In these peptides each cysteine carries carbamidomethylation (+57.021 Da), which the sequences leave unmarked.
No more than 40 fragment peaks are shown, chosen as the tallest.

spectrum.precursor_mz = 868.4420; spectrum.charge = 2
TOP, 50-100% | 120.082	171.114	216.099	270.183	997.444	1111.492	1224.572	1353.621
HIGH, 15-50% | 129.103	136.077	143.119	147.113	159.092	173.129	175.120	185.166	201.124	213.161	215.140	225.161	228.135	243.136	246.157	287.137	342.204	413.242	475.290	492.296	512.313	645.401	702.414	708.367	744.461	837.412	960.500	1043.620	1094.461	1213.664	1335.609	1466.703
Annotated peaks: y1 +R (175.120), y2 +A (246.157), y4 +FV (492.296), y6 +TD (708.367), y7 +E (837.412), y8 +C (997.444), y9 +N (1111.492), y10 +L (1224.572), y11 +E (1353.621), y12 +I (1466.703), b2 +VA (171.114), b3 +V (270.183), b5 +IE (512.313), y9-NH3 (1094.461), y11-H2O (1335.609), a2 (143.119), int VI-CO (185.166), int VI (213.161), int IE-CO (215.140), int LN (228.135), int IE (243.136), int VIE (342.204), int AVIE (413.242), imm(F) (120.082)
Peptide call: VAVIELNCETDFVAR
Confidence in the match: 99%
Modified residues: only the fixed ones
Elemental formula: C75H122N20O25S
Bonds covered: 11 of 14
Source protein: Elongation factor Ts, mitochondrial (EFTS, Q5XF75)
Location: 140-154
Protein's organism: Arabidopsis thaliana
Precursor neutral mass: 1734.869 Da

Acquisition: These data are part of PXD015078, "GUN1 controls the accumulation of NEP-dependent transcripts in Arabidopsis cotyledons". Source organism: Arabidopsis thaliana. Experimental condition: strain: Col-0; genotype: wild type; material: seedlings (cotyledons); treatment: lincomycin; time: 6 days after sowing; extract: soluble protein fraction. Protease used: trypsin. What were the spectra measured on? Q Exactive.